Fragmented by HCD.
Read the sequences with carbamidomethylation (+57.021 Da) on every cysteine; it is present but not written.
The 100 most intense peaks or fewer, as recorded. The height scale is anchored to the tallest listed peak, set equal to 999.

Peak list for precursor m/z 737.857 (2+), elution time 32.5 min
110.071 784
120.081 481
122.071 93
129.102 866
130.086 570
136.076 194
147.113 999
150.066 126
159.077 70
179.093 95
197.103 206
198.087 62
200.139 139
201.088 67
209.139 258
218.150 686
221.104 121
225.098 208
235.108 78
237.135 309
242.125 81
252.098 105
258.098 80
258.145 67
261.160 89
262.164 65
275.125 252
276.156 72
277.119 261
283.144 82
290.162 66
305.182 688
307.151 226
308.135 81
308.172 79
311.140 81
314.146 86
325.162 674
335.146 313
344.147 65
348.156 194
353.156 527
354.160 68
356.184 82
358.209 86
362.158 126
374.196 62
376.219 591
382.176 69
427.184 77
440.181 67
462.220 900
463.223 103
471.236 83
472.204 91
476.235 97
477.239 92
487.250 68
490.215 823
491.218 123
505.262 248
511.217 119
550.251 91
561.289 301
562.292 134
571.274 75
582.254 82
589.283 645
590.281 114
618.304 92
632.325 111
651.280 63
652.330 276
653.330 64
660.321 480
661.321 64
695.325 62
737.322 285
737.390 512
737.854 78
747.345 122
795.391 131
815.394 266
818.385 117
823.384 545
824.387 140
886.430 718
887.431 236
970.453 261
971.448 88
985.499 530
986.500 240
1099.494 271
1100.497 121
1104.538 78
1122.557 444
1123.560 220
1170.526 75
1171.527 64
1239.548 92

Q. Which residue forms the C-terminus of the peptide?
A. Lysine, K.

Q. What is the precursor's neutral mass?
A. It comes to 1473.699 Da, via (m/z − 1.00728) × 2.

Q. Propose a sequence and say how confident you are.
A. GASHHVAYFEASAK, 99%

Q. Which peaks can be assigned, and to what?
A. 147.11 y1; 462.22 a5; 129.10 y1-H2O; 490.22 b5; 110.07 H immonium; 886.43 y8; 305.18 y3; 218.15 y2; 325.16 a4; 589.28 b6; 376.22 y4; 130.09 y1-NH3; 823.38 b8; 985.50 y9; 353.16 b4; 120.08 F immonium; 660.32 b7; 1122.56 y10; 335.15 b4-H2O; 237.14 int. HV; 561.29 a6; 652.33 y6; 1099.49 b10; 815.39 y7; 277.12 int. FE; 970.45 b9; 209.14 int. HV-CO; 275.13 int. HH; 505.26 y5; 986.50 y9 isotope; 887.43 y8 isotope; 1123.56 y10 isotope; 225.10 int. SH; 197.10 int. SH-CO; 136.08 Y immonium; 348.16 int. FEA; 824.39 b8 isotope; 200.14 y2-H2O; 562.29 a6 isotope; 795.39 a8; 362.16 int. SHH; 491.22 b5 isotope; 1100.50 b10 isotope; 511.22 int. AYFE; 632.33 a7; 463.22 a5 isotope; 1239.55 b12-H2O; 550.25 b10++; 472.20 b5-H2O; 971.45 b9 isotope; 358.21 y4-H2O; 471.24 int. HVAY; 283.14 int. YF-CO; 311.14 int. YF; 308.17 int. HVA; 235.11 int. AY; 737.85 prec++; 1104.54 y10-H2O; 571.27 b6-H2O; 1170.53 b11; 159.08 int. AS; 382.18 int. AYF; 354.16 b4 isotope; 487.25 y5-H2O; 440.18 int. YFE; 201.09 int. EA; 344.15 int. SHH-H2O; 661.32 b7 isotope; 653.33 y6 isotope; 1171.53 b11 isotope; 198.09 b3-H2O; 374.20 int. HHV

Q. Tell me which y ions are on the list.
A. y1, y2, y3, y4, y5, y6, y7, y8, y9 and y10.

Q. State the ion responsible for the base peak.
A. The peak at m/z 147.113 is y1: the last residue (K), charge 1+.